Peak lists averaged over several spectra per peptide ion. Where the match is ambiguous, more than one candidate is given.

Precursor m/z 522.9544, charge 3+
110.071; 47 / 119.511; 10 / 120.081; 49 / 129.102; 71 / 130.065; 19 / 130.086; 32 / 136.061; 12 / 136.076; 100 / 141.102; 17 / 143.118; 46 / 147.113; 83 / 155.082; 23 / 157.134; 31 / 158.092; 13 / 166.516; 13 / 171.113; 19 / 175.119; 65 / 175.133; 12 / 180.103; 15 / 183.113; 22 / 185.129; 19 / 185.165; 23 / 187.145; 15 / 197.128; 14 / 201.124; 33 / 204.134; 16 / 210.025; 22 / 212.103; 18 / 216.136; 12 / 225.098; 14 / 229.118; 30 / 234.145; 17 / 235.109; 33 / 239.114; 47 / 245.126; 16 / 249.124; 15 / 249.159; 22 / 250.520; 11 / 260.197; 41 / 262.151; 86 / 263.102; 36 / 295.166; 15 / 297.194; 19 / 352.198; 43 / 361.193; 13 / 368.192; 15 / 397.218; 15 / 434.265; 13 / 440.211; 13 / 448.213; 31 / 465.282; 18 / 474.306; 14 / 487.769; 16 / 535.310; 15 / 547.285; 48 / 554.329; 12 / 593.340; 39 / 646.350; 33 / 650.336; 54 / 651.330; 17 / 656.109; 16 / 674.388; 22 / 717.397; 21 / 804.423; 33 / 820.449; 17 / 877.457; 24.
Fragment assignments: y1 147.113; y1-18 129.102; y6 650.336; immonium H 110.071; b2 239.114; b3 352.198; b5 593.340; y1-17 130.086; y9 877.457; int PGG 212.103; b4 465.282; y8 820.449; y6+i 651.330; y5 535.310; y4 434.265; int PGGLN[+0.9840] 440.211
ID: THLLQPGGLN[+0.9840]TTSVK
Assignment confidence: 99%
Chemical formula: C68H115N19O23
Share of listed intensity explained: 30%
Backbone bonds with an ion: 10 of 14
Taxon: Escherichia coli
Residues whose order the peaks leave open: T1-H2, G8-L9, T12-V14

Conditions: The sample under study is from Escherichia coli. Fragmentation was done with HCD.